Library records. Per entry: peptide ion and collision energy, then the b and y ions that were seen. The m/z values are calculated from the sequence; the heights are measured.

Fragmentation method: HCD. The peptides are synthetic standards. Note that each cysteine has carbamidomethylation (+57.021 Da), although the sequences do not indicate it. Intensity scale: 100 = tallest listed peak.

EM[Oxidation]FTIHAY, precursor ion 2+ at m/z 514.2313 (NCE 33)
182.08 , 73 y1
253.12 , 19 y2
277.09 , 18 b2
376.19 , 3 y6 2+
388.18 , 2 b6 2+
390.18 , 100 y3
424.15 , 1 b3
449.71 , 3 y7 2+
503.26 , 29 y4
525.20 , 2 b4
604.31 , 51 y5
638.29 , 3 b5
751.38 , 73 y6
846.38 , 3 b7
898.41 , 2 y7

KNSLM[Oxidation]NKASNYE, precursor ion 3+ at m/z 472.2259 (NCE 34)
148.06 , 100 y1
243.15 , 14 b2
295.65 , 3 b5 2+
311.12 , 15 y2
330.18 , 8 b3
443.26 , 18 b4
452.24 , 8 b8 2+
495.76 , 8 b9 2+
552.78 , 25 b10 2+
590.30 , 8 b5
634.31 , 6 b11 2+
704.34 , 11 b6
832.43 , 3 b7

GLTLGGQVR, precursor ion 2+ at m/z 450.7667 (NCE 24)
171.11 , 10 b2
175.12 , 2 y1
272.16 , 23 b3
274.19 , 1 y2
315.19 , 4 y6 2+
365.71 , 11 y7 2+
385.24 , 1 b4
442.27 , 19 b5
459.27 , 12 y4
516.29 , 100 y5
629.37 , 28 y6
730.42 , 22 y7

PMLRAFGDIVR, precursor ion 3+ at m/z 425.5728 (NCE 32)
175.12 , 18 y1
229.10 , 3 b2
249.65 , 2 b4 2+
274.19 , 4 y2
387.27 , 21 y3
444.72 , 2 b8 2+
467.27 , 4 y8 2+
502.30 , 3 y4
523.81 , 45 y9 2+
559.32 , 9 y5
589.33 , 100 y10 2+
706.39 , 3 y6
777.43 , 7 y7
888.44 , 2 b8

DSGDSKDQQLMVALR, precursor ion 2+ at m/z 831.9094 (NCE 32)
175.12 , 48 y1
203.07 , 11 b2
260.09 , 9 b3
288.20 , 13 y2
359.24 , 45 y3
375.11 , 10 b4
458.31 , 31 y4
462.15 , 13 b5
589.35 , 39 y5
590.24 , 6 b6
601.34 , 24 y10 2+
644.86 , 51 y11 2+
702.43 , 33 y6
705.27 , 19 b7
730.88 , 15 y13 2+
774.40 , 43 y14 2+
830.49 , 33 y7
958.55 , 49 y8
1073.58 , 100 y9
1201.67 , 16 y10
1205.51 , 5 b11
1288.70 , 10 y11
1403.73 , 5 y12
1460.75 , 4 y13